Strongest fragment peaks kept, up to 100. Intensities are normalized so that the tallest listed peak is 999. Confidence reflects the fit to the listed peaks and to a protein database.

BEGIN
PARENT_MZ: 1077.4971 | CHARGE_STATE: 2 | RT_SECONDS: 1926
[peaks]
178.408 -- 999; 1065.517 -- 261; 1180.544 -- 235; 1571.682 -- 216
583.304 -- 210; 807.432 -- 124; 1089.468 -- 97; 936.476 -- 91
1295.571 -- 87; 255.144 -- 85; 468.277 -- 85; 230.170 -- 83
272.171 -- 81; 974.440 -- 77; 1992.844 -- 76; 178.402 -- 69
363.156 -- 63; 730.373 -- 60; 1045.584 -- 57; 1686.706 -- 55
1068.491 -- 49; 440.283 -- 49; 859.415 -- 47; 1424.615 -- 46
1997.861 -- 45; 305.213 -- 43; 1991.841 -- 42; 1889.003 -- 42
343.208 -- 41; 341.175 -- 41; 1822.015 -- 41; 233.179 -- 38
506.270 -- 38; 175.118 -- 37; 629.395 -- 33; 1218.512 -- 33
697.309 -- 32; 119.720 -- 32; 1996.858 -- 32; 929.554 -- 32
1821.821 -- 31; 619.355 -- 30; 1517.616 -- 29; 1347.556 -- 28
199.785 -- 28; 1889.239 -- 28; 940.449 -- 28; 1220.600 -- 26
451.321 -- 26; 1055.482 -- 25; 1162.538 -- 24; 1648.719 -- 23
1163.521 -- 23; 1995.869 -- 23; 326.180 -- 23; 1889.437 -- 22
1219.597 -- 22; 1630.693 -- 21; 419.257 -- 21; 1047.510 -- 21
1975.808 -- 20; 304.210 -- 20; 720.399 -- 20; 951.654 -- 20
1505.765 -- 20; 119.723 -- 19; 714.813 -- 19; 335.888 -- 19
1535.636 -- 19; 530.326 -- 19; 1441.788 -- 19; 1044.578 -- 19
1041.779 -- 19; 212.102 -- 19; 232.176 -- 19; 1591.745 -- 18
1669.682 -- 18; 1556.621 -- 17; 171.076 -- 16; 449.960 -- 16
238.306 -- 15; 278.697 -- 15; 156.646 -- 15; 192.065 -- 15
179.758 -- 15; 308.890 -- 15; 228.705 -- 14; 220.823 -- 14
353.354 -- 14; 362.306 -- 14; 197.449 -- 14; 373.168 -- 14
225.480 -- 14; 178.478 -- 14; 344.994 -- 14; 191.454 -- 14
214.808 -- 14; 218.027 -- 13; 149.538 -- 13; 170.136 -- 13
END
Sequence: (tmtpro)-YDFEDDEESTIYAPR [almost certain]
PTMs: a TMTpro tag on the N-terminus; Chemical formula: C89[13C]7H137N19[15N]2O35; Bond coverage: 14 of 14; From protein: F-box only protein 38 (FBXO38, Q6PIJ6); Neutral mass: 2152.980 Da; Residues the ladder does not order: none
Annotated peaks: y9 at 1065.517, y10 at 1180.544, y13 at 1571.682, b2 at 583.304, y7 at 807.432, b6 at 1089.468, y8 at 936.476, y11 at 1295.571, y2-NH3 at 255.144, b1 at 468.277, y2 at 272.171, b5 at 974.440, b3 at 730.373, y14 at 1686.706, precursor-H2O++ at 1068.491, a1 at 440.283, b4 at 859.415, y12 at 1424.615, cleaved tag at 305.213, y3 at 343.208, y4 at 506.270, y1 at 175.118, b7 at 1218.512, y5 at 619.355, b10-H2O at 1517.616, b8 at 1347.556, y10-H2O at 1162.538, b11 at 1648.719, y10-NH3 at 1163.521, y3-NH3 at 326.180, b11-H2O at 1630.693, y9-H2O at 1047.510, y6 at 720.399, b10 at 1535.636, y14-NH3 at 1669.682

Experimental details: Sample source (organism): Homo sapiens. Protein digestion was performed with trypsin. Which instrument and fragmentation? Orbitrap Fusion Lumos and HCD.